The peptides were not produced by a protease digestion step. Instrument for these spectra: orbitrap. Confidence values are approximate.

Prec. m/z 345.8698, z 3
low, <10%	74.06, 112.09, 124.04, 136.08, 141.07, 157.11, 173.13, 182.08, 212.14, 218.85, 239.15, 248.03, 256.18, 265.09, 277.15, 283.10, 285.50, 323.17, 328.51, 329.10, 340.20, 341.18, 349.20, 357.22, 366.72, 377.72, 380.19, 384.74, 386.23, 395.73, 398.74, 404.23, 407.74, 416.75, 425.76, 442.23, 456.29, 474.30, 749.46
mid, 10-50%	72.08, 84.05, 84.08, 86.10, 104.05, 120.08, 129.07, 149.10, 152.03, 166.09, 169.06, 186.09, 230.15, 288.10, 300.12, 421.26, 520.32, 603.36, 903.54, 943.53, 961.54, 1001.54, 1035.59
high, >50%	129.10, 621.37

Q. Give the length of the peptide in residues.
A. 9 residues long.

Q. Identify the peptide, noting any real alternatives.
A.
* GQTKTVRVF [almost certain, 99%]

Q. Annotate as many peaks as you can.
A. y5 621.37, y3 421.26, y4 520.32, y8-NH3 961.54, immonium F 120.08, precursor 1035.59, immonium K-NH3 84.08, immonium V 72.08, immonium Q-NH3 84.05, b2-NH3 169.06, y1 166.09, y5-H2O 603.36, internal-TK 230.15, b2 186.09, immonium T 74.06, internal-TVR 357.22, y6 749.46, y6-NH3 2+ 366.72, internal-VR 256.18, internal-TK-H2O 212.14, immonium R-NH3 112.09, y7 2+ 425.76, y7-H2O 2+ 416.75, b7 2+ 386.23, y3-NH3 404.23, b7-NH3 2+ 377.72, internal-TVRV 456.29

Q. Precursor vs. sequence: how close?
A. Error in ppm: +0.3 (calculated m/z 345.8697).